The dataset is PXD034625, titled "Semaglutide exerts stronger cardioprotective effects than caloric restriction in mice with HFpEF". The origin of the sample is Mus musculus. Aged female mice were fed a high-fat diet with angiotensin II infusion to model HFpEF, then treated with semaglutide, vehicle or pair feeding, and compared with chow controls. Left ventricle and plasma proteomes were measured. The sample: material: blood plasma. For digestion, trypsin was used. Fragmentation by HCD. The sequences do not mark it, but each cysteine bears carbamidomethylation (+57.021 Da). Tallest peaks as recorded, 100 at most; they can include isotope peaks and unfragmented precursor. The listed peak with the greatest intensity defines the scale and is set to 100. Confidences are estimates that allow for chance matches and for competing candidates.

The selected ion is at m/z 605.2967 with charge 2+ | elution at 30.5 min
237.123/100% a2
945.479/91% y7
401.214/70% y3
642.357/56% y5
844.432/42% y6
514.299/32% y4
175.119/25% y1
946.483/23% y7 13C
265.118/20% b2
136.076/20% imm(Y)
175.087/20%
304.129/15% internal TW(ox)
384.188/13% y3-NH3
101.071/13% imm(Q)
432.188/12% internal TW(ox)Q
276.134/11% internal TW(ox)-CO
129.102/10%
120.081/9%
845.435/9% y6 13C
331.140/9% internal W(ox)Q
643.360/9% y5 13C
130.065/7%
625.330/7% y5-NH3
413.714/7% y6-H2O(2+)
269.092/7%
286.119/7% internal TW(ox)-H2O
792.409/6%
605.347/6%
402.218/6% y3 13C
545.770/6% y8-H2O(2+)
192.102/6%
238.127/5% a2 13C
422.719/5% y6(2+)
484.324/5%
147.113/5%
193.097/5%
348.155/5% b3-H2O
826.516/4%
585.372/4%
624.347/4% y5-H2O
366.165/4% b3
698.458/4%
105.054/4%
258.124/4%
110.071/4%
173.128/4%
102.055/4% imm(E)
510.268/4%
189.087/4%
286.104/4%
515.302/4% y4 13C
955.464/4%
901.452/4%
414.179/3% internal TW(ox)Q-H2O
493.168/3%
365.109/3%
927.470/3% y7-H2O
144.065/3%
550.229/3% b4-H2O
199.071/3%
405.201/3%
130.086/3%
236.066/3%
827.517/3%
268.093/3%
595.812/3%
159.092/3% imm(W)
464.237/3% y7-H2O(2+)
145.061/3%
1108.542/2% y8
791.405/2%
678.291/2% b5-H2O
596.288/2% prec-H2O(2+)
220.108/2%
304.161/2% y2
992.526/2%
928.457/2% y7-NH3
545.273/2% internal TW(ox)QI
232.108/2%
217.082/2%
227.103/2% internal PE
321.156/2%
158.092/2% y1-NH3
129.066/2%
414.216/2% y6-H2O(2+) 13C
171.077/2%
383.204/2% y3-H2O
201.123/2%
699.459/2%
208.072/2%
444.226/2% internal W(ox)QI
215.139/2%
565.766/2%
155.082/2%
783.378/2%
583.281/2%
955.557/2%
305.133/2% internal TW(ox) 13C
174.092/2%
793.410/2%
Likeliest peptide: TYTW(ox)QIPER, probability 90%
PTMs: oxidation on W4
Error: -3.1 ppm
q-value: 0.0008
From protein: Ceruloplasmin (Cp, Q61147)
Location: 851-859
Taxon: Mus musculus
Observed mass: 1208.579 Da